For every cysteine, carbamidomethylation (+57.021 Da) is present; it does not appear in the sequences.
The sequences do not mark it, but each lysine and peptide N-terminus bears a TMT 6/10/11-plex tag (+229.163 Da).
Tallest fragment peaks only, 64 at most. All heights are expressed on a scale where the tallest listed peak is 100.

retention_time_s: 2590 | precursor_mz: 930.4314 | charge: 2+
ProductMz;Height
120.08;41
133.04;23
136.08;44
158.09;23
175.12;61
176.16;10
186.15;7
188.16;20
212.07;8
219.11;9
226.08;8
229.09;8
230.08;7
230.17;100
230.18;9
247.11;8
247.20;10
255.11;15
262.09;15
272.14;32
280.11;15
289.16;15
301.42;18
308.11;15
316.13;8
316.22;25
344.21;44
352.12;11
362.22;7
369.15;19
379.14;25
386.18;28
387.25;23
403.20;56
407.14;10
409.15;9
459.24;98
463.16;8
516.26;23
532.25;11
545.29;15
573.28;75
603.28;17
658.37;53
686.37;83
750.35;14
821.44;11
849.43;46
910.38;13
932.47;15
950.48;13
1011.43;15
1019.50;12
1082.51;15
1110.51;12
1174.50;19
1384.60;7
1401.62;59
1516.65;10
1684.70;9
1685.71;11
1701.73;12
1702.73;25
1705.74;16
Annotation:
mz,ion
120.08,imm(F)
133.04,imm(C(cam))
136.08,imm(Y)
158.09,y1-NH3
175.12,y1
219.11,internal-FA
229.09,internal-NN
230.08,internal-DGG
230.17,tag ion
262.09,internal-TC
272.14,y2-NH3
280.11,internal-CF-CO
289.16,y2
308.11,internal-CF
316.22,a1
344.21,b1
379.14,internal-CFA
386.18,y3-NH3
403.20,y3
409.15,internal-TCF
459.24,b2
516.26,b3
532.25,y4
545.29,a4
573.28,b4
603.28,y5
658.37,a5
686.37,b5
750.35,y6
821.44,a6
849.43,b6
910.38,y7
932.47,b7-H2O
950.48,b7
1011.43,y8
1082.51,a8
1110.51,b8
1174.50,y9
1384.60,y12-NH3
1401.62,y12
1516.65,y13
ID: NDGGIYTCFAENNR
Certainty: 99%
Modified residues: only the fixed ones
Molecular formula: C75[13C]4H119N22[15N]O27S
Bond coverage: 13 of 13
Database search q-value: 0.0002
Order not shown by the fragments: none

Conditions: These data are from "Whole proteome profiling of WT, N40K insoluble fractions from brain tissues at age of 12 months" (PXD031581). The sample was prepared from Mus musculus. Experimental condition: run type: fraction series; material: hippocampus; time: 12 months of age; extract: RIPA-insoluble fraction (8 M urea, 2% SDS); tmt mix: wild type and N40K transgenic; fraction: 33. The digest was prepared with trypsin. Note that the data were acquired on Q Exactive HF with HCD fragmentation.